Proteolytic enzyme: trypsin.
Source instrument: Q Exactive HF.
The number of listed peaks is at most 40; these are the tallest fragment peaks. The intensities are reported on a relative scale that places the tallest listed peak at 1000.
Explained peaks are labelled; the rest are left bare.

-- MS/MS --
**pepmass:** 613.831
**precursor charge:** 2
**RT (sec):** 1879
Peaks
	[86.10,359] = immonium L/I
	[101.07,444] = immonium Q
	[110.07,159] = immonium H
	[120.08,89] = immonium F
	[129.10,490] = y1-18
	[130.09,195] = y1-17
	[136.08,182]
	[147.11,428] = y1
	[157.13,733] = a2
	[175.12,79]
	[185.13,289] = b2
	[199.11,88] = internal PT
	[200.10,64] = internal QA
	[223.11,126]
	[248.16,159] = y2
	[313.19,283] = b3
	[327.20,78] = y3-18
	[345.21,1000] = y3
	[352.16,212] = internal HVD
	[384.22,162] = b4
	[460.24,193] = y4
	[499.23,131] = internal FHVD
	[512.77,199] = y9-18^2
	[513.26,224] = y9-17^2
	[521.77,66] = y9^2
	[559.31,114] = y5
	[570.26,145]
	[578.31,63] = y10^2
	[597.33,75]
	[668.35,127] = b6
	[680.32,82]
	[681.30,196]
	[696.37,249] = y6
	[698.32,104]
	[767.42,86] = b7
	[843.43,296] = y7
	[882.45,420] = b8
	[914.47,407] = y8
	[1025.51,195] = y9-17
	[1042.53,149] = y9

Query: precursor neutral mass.
Applying (m/z − 1.00728) × 2 yields 1225.647 Da.

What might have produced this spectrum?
{"ALQAFHVDPTK": "99%"}

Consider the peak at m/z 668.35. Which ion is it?
m/z 668.35 is due to b6, that is, the first 6 residues (ALQAFH), charge 1+.